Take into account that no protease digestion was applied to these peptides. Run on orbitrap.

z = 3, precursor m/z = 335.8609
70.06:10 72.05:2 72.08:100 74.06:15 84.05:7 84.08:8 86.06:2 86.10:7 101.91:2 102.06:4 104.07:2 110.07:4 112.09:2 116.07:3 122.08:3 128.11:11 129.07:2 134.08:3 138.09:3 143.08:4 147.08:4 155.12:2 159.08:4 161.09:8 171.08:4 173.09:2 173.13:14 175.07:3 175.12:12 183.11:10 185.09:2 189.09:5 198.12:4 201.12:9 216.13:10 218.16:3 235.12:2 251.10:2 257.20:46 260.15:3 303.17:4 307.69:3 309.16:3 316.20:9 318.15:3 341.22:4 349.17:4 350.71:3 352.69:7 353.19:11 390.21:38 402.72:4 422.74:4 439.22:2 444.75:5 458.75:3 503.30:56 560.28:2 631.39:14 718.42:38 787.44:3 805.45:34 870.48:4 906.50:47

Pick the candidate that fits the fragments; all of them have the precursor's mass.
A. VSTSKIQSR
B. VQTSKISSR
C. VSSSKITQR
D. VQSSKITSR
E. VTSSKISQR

Which one? E, VTSSKISQR.

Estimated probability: 99%
Peak labels:
mz,ion
175.12,y1+
303.17,y2+
390.21,y3+
503.30,y4+
631.39,y5+
316.20,y5++
718.42,y6+
805.45,y7+
906.50,y8+
201.12,b2+
307.69,y5-NH3++
350.71,y6-H2O++
787.44,y7-H2O+
444.75,y8-H2O++
183.11,b2-H2O+
173.13,a2+
147.08,int SS-CO
161.09,int TS-CO
171.08,int TS-H2O
175.07,int SS
189.09,int TS
198.12,int SK-H2O
216.13,int SK
72.08,imm(V)
74.06,imm(T)
84.05,imm(Q-NH3)
84.08,imm(K-NH3)
86.10,imm(L/I)
112.09,imm(R-NH3)